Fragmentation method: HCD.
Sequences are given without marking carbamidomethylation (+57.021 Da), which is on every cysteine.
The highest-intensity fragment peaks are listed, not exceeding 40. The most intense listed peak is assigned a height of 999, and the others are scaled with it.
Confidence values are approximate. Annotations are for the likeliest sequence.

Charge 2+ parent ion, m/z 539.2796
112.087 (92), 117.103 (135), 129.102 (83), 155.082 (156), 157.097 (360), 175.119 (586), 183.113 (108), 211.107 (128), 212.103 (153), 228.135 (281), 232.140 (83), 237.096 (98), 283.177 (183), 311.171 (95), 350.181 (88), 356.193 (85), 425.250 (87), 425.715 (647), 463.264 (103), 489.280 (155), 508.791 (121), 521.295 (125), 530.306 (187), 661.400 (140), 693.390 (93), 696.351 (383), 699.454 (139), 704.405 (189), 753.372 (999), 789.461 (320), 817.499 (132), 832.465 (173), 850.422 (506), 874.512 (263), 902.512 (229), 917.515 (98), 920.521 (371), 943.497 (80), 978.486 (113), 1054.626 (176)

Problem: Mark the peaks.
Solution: immonium R-NH3 = 112.087, a2 = 129.102, internal-PG = 155.082, b2 = 157.097, y1 = 175.119, internal-PGG = 212.103, b3 = 228.135, internal-PGGV = 311.171, y8++ = 425.715, y6 = 696.351, y7 = 753.372, y8 = 850.422, y10 = 978.486

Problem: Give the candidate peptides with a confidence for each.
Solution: VGAPGGVSMFR
Confidence: 0.99
Competing matches: none close

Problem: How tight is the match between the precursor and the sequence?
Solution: Referenced to the computed m/z of 539.2791, the error is +0.9 ppm.

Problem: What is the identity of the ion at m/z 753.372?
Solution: The peak at m/z 753.372 is the ion y7, which here means the last 7 residues (GGVSMFR), charge 1+.